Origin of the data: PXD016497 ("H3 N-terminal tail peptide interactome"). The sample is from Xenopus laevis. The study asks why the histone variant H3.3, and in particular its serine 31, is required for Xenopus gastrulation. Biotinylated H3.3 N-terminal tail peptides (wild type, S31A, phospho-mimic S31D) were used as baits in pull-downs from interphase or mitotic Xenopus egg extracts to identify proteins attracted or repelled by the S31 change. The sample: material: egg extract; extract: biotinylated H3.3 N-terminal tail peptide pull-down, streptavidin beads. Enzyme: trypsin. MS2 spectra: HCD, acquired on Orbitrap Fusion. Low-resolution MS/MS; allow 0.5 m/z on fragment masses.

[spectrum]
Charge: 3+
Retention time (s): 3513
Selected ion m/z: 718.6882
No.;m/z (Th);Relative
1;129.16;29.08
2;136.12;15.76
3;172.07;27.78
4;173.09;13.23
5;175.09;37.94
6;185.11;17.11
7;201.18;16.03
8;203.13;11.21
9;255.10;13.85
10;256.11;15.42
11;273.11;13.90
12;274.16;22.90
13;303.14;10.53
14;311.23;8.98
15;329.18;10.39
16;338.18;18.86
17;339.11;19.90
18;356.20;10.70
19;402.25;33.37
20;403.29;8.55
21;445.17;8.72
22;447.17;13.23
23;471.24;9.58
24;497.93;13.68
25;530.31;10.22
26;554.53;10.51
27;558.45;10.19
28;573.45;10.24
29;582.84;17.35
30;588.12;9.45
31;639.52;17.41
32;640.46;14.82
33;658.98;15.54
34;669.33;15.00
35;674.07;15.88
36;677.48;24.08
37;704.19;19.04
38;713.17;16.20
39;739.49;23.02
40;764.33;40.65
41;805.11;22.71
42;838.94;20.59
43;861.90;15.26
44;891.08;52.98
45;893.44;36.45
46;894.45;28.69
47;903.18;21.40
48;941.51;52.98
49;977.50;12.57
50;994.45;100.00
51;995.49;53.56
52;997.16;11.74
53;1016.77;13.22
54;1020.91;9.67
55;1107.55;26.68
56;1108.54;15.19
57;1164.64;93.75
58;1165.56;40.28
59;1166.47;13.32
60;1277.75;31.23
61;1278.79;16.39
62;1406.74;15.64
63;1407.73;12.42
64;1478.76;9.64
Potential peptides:
* NGTTGDMAELGITESFQVKR (99%)
PTMs: none; Molecular formula: C90H148N26O33S; Monoisotopic mass: 2153.0423 Da; Precursor error: +0.2 ppm; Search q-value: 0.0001; Protein match: T-complex protein 1 subunit beta (cct2.S, Q8AVB7); Neutral mass: 2153.043 Da; Residues whose order the peaks leave open: G5-D6, M7-A8
Explained peaks: 172.07 b2 | 175.09 y1 | 255.10 b3-H2O | 256.11 b3-NH3 | 273.11 b3 | 303.14 y2 | 339.11 b7 2+ or y5 2+ | 356.20 b4-H2O | 402.25 y3 | 403.29 y3 isotope | 497.93 y8 2+ | 530.31 y4 | 554.53 y9 2+ | 582.84 y10 2+ | 639.52 y11 2+ | 677.48 y5 | 704.19 y12 2+ | 739.49 y13 2+ or b15 2+ | 764.33 y6 | 805.11 y14 2+ | 891.08 y16 2+ | 893.44 y7 | 941.51 y17 2+ | 977.50 y8-NH3 | 994.45 y8 | 995.49 y8 isotope | 1020.91 y19 2+ | 1107.55 y9 | 1108.54 y9 isotope | 1164.64 y10 | 1165.56 y10 isotope | 1277.75 y11 | 1278.79 y11 isotope | 1406.74 y12 | 1407.73 y12 isotope